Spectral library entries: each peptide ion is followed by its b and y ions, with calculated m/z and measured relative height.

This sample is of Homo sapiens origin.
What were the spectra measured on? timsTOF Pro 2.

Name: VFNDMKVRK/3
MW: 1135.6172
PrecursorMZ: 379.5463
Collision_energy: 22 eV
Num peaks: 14
265.692 32 y4^2+
303.214 24 y2
331.213 38 y5^2+
388.726 28 y6^2+
402.282 13 y3
445.747 44 y7^2+
495.763 33 b8^2+
519.282 90 y8^2+
530.377 100 y4
607.254 28 b5
661.418 25 y5
735.349 20 b6
776.445 20 y6
890.488 24 y7

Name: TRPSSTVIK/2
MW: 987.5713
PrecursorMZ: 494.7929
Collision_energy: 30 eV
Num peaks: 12
258.156 12 b2
260.197 5 y2
359.265 7 y3
442.241 5 b4
460.313 3 y4
529.273 10 b5
547.345 4 y5
630.321 43 b6
634.377 6 y6
729.389 100 b7
731.430 24 y7
842.473 22 b8

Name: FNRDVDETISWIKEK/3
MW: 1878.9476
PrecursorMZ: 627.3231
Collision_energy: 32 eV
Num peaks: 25
352.211 48 y5^2+
395.727 48 y6^2+
404.250 63 y3
438.696 47 b7^2+
452.269 56 y7^2+
489.220 73 b8^2+
502.792 50 y8^2+
517.334 41 y4
533.247 34 b4
545.762 66 b9^2+
567.314 49 y9^2+
589.278 20 b10^2+
624.827 74 y10^2+
632.315 35 b5
703.414 55 y5
747.342 62 b6
790.446 100 y6
802.907 21 b13^2+
876.385 43 b7
903.530 41 y7
977.432 73 b8
1004.578 20 y8
1090.516 45 b9
1133.620 32 y9
1177.548 37 b10

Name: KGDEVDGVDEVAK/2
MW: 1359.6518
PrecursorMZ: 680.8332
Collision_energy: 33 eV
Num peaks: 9
529.262 48 b5
644.289 34 b6
800.378 64 b8
832.405 100 y8
915.405 22 b9
931.473 87 y9
1060.516 20 y10
1143.516 37 b11
1214.554 19 b12

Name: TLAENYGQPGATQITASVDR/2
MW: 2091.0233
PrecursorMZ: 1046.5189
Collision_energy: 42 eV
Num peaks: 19
290.146 96 y2
389.214 59 y3
476.246 88 y4
529.262 100 b5
547.283 51 y5
648.331 38 y6
692.325 58 b6
749.346 91 b7
761.415 75 y7
877.405 92 b8
889.474 39 y8
974.458 50 b9
990.521 16 y9
1031.479 53 b10
1061.559 46 y10
1102.516 28 b11
1203.564 46 b12
1215.633 46 y12
1400.713 62 y14